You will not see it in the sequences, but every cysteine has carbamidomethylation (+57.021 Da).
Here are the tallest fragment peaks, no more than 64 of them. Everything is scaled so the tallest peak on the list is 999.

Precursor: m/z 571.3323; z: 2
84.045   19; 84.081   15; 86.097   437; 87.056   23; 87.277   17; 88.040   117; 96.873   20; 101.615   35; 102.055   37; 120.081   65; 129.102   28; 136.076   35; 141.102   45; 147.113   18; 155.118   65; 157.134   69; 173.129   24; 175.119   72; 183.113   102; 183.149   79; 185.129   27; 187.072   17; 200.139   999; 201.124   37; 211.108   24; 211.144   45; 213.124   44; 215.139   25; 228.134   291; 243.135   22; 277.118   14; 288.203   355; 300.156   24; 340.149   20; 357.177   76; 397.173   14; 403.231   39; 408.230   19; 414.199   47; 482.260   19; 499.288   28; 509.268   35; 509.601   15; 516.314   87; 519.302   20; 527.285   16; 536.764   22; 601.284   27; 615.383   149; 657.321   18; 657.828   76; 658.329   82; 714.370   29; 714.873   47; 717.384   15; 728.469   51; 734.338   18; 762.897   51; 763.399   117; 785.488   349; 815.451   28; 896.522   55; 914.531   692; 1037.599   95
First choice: NIEGLVLDLR [secure]
PTMs: none
Elemental formula: C50H88N14O16
Calculated mass: 1140.6503 Da
Error: -0.2 ppm
Share of listed intensity explained: 74%
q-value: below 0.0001
Neutral mass: 1140.650 Da
Peak assignments: 84.045 is imm E-H2O, 86.097 is imm L/I, 87.056 is a1+, 88.040 is imm D, 102.055 is imm E, 175.119 is y1+, 187.072 is internal EG, 200.139 is a2+, 211.108 is b2-NH3+, 215.139 is internal IE-CO, 228.134 is b2+, 243.135 is internal IE, 288.203 is y2+, 300.156 is internal IEG, 340.149 is b3-NH3+, 357.177 is b3+, 397.173 is b4-NH3+, 403.231 is y3+, 414.199 is b4+, 499.288 is y4-NH3+, 509.268 is b5-H2O+, 516.314 is y4+, 527.285 is b5+, 615.383 is y5+, 728.469 is y6+, 785.488 is y7+, 896.522 is y8-H2O+, 914.531 is y8+

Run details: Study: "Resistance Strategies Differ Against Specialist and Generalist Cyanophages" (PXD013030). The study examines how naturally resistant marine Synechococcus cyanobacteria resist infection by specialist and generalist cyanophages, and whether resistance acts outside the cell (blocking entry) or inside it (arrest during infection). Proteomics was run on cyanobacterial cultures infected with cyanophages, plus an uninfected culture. Sample conditions: organism: Synechococcus; treatment: cyanophage infection. Protease: trypsin. For these measurements the instrument was Q Exactive and fragmentation was done by HCD.